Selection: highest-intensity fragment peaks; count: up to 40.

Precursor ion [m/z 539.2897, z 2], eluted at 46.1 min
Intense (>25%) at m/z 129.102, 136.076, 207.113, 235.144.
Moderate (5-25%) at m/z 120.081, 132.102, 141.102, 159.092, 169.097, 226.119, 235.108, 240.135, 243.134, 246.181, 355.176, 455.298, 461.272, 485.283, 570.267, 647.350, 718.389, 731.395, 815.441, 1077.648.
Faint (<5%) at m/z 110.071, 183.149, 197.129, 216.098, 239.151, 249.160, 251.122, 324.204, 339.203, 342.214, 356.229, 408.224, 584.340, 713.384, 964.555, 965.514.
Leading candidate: VYPAWSQKV
How sure: 99%
Molecular formula: C52H76N12O13 | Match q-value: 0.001 | Protein's organism: Homo sapiens
Ions assigned: 246.181 -> y2, 461.272 -> y4, 647.350 -> y5, 718.389 -> y6, 815.441 -> y7, 408.224 -> y7²⁺, 356.229 -> y3-H2O, 235.144 -> a2, 141.102 -> internal-PA-CO, 169.097 -> internal-PA, 216.098 -> internal-SQ, 355.176 -> internal-PAW, 570.267 -> internal-PAWSQ, 136.076 -> imm(Y), 159.092 -> imm(W)

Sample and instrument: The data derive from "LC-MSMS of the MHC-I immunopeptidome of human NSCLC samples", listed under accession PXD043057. The sample was sourced from Homo sapiens. Sample conditions: material: lung tumor tissue; clinical group: non-small cell lung carcinoma; extract: MHC class I immunoprecipitation (W6/32), eluted peptides. Protease treatment was omitted before the peptides were measured. Instrument used: orbitrap.